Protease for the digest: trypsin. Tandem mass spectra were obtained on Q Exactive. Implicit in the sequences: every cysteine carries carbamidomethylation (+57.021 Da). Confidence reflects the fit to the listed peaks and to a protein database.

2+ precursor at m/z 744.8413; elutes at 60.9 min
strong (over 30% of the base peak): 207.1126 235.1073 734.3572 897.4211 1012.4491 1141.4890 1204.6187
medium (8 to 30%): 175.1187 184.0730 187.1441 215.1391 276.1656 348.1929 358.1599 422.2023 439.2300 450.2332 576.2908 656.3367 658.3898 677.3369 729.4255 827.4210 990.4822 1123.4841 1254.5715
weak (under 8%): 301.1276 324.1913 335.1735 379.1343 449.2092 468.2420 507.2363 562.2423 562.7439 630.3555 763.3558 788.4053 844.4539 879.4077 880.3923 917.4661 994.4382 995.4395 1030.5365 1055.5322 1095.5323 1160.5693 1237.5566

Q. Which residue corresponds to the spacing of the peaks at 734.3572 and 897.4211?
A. The residue mass of tyrosine (Y) is 163.0633, which matches the gap of 163.0639.

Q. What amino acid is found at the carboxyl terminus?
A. It is arginine (R).

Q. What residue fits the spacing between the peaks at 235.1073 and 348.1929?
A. The spacing of 113.0856 matches leucine or isoleucine (L/I), whose residue mass is 113.0841.

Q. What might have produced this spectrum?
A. SFLEDYGTHYTR, probability 0.99

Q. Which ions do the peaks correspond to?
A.
175.1187 y1
207.1126 a2
235.1073 b2
276.1656 y2
301.1276 internal HY
348.1929 b3
358.1599 internal LED
422.2023 y3-NH3
439.2300 y3
449.2092 y7 2+
562.2423 y9-H2O 2+
562.7439 y9-H2O 2+ M+1
576.2908 y4
677.3369 y5
734.3572 y6
879.4077 y7-H2O
880.3923 y7-NH3
897.4211 y7
994.4382 y8-H2O
995.4395 y8-H2O M+1
1012.4491 y8
1123.4841 y9-H2O
1141.4890 y9
1237.5566 y10-NH3
1254.5715 y10